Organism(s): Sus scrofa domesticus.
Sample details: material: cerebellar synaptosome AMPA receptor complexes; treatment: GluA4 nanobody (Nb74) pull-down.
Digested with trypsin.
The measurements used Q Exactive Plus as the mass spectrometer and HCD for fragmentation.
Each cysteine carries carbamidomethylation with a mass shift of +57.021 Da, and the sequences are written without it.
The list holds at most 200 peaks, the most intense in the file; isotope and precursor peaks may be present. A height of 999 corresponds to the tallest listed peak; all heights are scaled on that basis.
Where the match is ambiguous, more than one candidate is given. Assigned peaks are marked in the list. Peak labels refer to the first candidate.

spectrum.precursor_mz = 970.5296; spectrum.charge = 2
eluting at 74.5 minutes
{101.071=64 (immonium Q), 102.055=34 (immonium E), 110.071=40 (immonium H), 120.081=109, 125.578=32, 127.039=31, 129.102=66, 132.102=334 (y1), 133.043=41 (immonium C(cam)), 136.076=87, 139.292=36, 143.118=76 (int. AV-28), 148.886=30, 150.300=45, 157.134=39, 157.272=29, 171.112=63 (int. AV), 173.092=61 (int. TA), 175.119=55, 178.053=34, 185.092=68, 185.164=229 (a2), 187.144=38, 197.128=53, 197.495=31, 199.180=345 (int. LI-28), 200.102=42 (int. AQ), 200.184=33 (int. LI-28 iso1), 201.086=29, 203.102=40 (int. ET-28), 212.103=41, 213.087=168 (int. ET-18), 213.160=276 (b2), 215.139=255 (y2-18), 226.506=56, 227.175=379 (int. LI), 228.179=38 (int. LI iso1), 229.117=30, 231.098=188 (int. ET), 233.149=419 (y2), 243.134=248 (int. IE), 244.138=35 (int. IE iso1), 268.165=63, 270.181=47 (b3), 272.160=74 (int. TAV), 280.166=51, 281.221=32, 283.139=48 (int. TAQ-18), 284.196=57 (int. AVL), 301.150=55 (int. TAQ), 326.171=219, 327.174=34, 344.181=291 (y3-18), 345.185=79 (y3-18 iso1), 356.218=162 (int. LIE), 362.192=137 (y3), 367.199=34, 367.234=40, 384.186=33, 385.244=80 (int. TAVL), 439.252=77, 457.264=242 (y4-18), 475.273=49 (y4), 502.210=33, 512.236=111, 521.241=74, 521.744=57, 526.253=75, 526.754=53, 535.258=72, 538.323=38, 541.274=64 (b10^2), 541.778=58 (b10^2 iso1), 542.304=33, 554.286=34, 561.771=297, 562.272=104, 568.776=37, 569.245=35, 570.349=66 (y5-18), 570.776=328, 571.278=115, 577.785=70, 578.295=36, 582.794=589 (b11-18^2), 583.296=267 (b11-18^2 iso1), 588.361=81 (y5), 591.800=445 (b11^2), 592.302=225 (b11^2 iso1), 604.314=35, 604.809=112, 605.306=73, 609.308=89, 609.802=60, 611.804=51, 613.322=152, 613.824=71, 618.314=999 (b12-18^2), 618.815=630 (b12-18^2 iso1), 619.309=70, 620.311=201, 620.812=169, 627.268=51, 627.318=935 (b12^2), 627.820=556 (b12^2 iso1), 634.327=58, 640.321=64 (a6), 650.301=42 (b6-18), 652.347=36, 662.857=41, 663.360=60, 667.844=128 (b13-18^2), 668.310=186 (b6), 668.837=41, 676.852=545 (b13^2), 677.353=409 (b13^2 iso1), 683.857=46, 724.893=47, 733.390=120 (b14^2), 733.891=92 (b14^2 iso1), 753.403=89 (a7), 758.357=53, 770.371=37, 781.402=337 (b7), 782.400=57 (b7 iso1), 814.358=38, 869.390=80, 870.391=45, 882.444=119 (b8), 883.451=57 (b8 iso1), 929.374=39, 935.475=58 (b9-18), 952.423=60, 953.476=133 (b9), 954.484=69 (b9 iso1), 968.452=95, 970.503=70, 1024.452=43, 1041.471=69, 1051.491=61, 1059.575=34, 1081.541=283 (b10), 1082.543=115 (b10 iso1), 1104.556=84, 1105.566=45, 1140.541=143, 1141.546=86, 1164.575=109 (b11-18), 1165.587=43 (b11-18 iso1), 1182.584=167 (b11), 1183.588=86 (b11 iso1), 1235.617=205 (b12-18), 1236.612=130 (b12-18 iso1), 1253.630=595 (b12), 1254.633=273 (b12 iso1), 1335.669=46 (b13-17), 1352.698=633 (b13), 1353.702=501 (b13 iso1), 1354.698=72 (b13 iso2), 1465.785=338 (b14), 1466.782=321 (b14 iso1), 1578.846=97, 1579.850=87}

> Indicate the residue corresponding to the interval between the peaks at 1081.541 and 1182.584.
Delta = 101.043; match: threonine (T) (residue mass 101.048).

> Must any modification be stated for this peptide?
No modification to report.

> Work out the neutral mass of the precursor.
It is 1939.045 Da, since (m/z − 1.00728) × 2 gives that value.

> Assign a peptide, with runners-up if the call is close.
IVGCTHITAQTAVLIETL
Chance of being right: 0.99
Also possible: none close

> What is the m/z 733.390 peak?
m/z 733.390 is identified as b14^2, representing the first 14 residues (IVGCTHITAQTAVL), charge 2+.

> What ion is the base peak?
The ion observed at m/z 618.314 is b12-18^2. It represents the first 12 residues (IVGCTHITAQTA), charge 2+ after loss of water.